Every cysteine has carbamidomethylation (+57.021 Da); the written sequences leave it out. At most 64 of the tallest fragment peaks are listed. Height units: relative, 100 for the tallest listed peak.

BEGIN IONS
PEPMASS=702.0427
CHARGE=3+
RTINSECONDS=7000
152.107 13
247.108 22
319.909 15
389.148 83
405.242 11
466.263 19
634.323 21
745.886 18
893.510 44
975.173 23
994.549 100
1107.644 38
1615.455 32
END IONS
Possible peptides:
  [-17.0265]-QYNLGPNGGILTSLNLFATK, strong
Theoretical neutral mass: 2103.1001 Da
Bonds covered: 5 of 19
Source protein: GPN-loop GTPase (SMACR_01093, A0A8S8ZJH5)
Fragment annotation: 247.108: a2, 389.148: b3, 466.263: y4, 893.510: y8, 994.549: y9, 1107.644: y10

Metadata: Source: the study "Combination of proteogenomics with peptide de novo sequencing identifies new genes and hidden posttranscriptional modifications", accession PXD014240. The sample was sourced from Sordaria macrospora. Sample details: strain: R19027 (wild type); genotype: wild type; genome: PRJNA391581; material: mycelium; time: 7 days; medium: BMM liquid medium; method: trypsin digestion, pH 8. Digestion protease: trypsin.